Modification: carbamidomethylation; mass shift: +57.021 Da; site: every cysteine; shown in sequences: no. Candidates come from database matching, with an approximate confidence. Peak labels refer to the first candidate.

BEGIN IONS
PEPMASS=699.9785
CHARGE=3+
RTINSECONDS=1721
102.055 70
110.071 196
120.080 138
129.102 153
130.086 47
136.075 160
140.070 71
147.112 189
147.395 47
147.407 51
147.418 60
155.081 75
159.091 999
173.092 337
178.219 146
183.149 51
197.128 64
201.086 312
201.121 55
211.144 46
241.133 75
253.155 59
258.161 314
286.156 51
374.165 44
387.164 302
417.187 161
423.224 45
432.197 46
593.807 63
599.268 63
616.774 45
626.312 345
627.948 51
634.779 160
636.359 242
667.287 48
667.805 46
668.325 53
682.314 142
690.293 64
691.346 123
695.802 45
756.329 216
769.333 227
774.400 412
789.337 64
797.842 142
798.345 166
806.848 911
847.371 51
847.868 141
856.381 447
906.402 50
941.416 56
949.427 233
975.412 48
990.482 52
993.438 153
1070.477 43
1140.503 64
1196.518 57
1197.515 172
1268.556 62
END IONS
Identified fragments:
y4	417.187
y6	682.314
y7	769.333
y8	906.402
y9	993.438
y10	1140.503
y11	1197.515
y11²⁺	599.268
y12	1268.556
y12²⁺	634.779
y14²⁺	756.329
y15²⁺	806.848
y16²⁺	856.381
y17²⁺	949.427
b2	201.086
b3	387.164
y9-H2O	975.412
y13-H2O²⁺	690.293
y15-H2O²⁺	797.842
y15-NH3²⁺	798.345
y16-H2O²⁺	847.371
y16-NH3²⁺	847.868
b9-NH3	941.416
a2	173.092
int. VT	201.121
int. WV-CO	258.161
int. WV	286.156
E immonium	102.055
H immonium	110.071
F immonium	120.080
W immonium	159.091
Proposed peptides:
1. AEWVTNEAGFSHSHQHGFG, secure, 99%
Calculated mass: 2096.9089 Da
Precursor error: +2.3 ppm
Bonds covered: 12 of 18
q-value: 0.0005
Neutral mass: 2096.914 Da
Peptide ends: one end was not made by the enzyme

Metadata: Spectra from Orbitrap Fusion ETD, fragmentation method HCD. Origin: chemical peptide synthesis.